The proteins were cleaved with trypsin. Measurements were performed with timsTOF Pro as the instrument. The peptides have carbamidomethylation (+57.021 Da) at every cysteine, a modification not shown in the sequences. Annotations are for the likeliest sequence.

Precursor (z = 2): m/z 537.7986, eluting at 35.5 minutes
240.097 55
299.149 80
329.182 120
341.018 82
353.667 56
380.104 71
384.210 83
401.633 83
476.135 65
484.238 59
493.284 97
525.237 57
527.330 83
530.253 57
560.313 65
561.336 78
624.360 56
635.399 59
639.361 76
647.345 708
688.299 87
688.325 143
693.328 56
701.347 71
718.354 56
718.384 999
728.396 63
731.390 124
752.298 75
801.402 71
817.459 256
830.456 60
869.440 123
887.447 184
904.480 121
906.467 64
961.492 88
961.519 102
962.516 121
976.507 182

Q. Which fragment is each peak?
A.
y5 560.313
y6 +S 647.345
y7 +A 718.384
y8 +V 817.459
y9 +S 904.480
y10 +G 961.519
y7-NH3 701.347
y9-NH3 887.447
y10 isotope 962.516

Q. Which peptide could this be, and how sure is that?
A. IGSVASSAVQR [99%]

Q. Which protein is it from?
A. Uncharacterized protein C21C3.14c (SPBC21C3.14c, Q9P7L0), residues 502 to 512.

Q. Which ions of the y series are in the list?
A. y5, y6, y7, y8, y9 and y10.

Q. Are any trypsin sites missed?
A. Zero.

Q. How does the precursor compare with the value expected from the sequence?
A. The calculated value is m/z 537.7987, and the resulting error is -0.3 ppm.